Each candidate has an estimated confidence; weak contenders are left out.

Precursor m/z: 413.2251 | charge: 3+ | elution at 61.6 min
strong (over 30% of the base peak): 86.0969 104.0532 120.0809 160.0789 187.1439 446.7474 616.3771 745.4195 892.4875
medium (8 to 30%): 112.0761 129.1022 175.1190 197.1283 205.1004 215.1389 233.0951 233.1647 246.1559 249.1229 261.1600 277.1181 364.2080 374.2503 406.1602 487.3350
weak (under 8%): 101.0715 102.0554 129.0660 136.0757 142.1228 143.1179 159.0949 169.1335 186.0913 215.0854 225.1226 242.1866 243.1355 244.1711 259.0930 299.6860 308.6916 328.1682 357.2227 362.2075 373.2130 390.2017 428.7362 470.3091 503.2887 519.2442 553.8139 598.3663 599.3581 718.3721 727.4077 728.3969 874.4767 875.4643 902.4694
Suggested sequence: MTIFEELKAR
Estimated confidence: 99%
Elemental formula: C55H92N14O16S
Calculated monoisotopic mass: 1236.6536 Da
Share of listed intensity explained: 87%
Bond coverage: 9 of 9
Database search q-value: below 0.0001
Taxon: Streptococcus mutans
Precursor neutral mass: 1236.653 Da
What each peak is: 86.0969 is imm. L/I; 102.0554 is imm. E; 104.0532 is imm. M; 120.0809 is imm. F; 175.1190 is y1; 187.1439 is int TI-CO; 197.1283 is int TI-H2O; 205.1004 is a2; 215.0854 is b2-H2O; 215.1389 is int TI; 225.1226 is int EL-H2O; 233.0951 is b2; 233.1647 is int IF-CO; 242.1866 is int LK; 243.1355 is int EL; 244.1711 is y4 2+; 246.1559 is y2; 249.1229 is int FE-CO; 259.0930 is int EE; 261.1600 is int IF; 277.1181 is int FE; 299.6860 is y5-H2O 2+; 308.6916 is y5 2+; 328.1682 is b3-H2O; 357.2227 is y3-NH3; 362.2075 is int TIF; 364.2080 is y6-H2O 2+; 373.2130 is y6 2+; 374.2503 is y3; 390.2017 is int IFE; 406.1602 is int FEE; 446.7474 is y7 2+; 470.3091 is y4-NH3; 487.3350 is y4; 503.2887 is y8 2+; 519.2442 is int IFEE; 553.8139 is y9 2+; 598.3663 is y5-H2O; 616.3771 is y5; 727.4077 is y6-H2O; 728.3969 is y6-NH3; 745.4195 is y6; 874.4767 is y7-H2O; 875.4643 is y7-NH3; 892.4875 is y7

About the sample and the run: Sample organism: Streptococcus mutans serotype C. The sample: material: cytoplasmic membrane; medium: Terleckyj defined medium; genotype: sfp deletion. The protease used was trypsin. Which instrument? Q Exactive HF.